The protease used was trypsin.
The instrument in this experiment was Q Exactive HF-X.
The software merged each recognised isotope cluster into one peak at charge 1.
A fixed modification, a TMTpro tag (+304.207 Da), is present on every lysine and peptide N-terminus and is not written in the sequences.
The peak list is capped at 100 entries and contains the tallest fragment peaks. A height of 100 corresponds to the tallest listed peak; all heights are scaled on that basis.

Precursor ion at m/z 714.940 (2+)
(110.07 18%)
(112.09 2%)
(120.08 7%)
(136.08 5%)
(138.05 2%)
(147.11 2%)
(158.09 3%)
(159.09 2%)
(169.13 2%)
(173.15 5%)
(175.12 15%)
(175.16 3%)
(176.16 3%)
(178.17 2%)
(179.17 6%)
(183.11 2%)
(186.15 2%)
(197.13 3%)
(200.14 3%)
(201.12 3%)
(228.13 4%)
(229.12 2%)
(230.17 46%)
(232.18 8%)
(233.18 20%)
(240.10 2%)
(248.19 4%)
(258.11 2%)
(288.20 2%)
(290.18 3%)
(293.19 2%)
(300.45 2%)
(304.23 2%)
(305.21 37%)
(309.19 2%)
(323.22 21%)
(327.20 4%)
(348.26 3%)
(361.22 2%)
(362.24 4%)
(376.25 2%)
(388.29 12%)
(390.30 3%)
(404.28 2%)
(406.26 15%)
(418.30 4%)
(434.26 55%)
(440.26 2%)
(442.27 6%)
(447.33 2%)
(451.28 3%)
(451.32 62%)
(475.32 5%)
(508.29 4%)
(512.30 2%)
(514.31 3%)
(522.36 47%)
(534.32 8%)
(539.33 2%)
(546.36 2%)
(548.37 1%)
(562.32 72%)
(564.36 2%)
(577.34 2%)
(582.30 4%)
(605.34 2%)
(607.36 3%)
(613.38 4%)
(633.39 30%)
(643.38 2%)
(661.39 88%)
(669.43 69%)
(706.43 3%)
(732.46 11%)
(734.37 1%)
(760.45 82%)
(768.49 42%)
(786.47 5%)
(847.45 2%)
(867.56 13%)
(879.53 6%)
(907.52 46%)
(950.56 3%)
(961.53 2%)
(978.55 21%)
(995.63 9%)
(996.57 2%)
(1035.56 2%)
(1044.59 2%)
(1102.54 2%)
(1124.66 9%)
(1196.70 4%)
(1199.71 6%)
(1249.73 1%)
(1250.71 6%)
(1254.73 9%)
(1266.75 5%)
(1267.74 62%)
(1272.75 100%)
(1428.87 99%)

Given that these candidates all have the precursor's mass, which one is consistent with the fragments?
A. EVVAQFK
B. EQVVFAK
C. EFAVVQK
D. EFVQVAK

Option B, EQVVFAK.

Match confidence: high
Peak annotations: parent 1428.87, b3 661.39, b4 760.45, b2 562.32, y3 669.43, y1 451.32, b1 434.26, y2 522.36, b5 907.52, y4 768.49, cleaved tag 305.21, a3 633.39, b6 978.55, a1 406.26, y5 867.56, a4 732.46, y6 995.63, a2 534.32, F immonium 120.08, a5 879.53, QV internal 228.13, QVV internal 327.20, QV-CO internal 200.14, parent-NH3 2+ 706.43, a6 950.56, b3-H2O 643.38, b6-NH3 961.53